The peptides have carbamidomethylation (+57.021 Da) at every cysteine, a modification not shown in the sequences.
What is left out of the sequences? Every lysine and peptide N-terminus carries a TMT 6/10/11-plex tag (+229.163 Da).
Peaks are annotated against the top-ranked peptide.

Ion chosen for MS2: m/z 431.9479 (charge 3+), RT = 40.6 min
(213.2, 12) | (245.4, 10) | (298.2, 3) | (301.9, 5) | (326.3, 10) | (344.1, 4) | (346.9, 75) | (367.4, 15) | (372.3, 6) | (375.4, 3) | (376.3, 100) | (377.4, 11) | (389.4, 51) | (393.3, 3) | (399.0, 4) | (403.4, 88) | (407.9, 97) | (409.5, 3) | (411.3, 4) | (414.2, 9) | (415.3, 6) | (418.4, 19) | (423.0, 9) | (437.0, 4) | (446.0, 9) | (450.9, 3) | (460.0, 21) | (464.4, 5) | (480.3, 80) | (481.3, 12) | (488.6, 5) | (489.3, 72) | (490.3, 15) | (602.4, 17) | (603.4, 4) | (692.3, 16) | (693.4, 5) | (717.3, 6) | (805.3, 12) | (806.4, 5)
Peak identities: 376.3 y1, 489.3 y2, 245.4 y2^2, 602.4 y3, 301.9 y3^2, 717.3 y4, 407.9 y5^2, 464.4 y6^2, 480.3 b2, 692.3 b4, 346.9 b4^2, 805.3 b5, 403.4 b5^2, 460.0 b6^2, 377.4 y1 M+1, 481.3 b2 M+1, 490.3 y2 M+1, 603.4 y3 M+1, 693.4 b4 M+1, 806.4 b5 M+1
Peptide matches:
1. HIPDIIK	very strong
Modified residues: only the fixed ones | Molecular formula: C55[13C]8H106N12[15N]2O14 | Matched intensity: 78% | Bonds covered: 6 of 6 | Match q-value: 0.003 | Protein's organism: Homo sapiens | Neutral mass: 1292.822 Da | Cleavage: one end was not made by the enzyme | Residues whose order the peaks leave open: none

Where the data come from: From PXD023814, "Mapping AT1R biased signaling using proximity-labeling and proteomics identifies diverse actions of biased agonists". The sample was taken from Homo sapiens. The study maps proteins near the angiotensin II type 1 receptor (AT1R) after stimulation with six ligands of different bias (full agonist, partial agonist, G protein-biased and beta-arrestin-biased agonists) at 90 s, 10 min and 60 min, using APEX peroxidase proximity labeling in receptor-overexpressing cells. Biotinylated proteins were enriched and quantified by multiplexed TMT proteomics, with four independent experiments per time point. Conditions of this sample: material: cells (streptavidin-enriched proximity-labeled proteins); genotype: doxycycline-inducible AT1R-APEX overexpression; extract: biotin-streptavidin enrichment; method: TMT multiplexed labeling, Orbitrap. Enzymatic digestion was performed using trypsin. Spectra were acquired by CID fragmentation. Expect fragment mass errors of up to 0.5 m/z.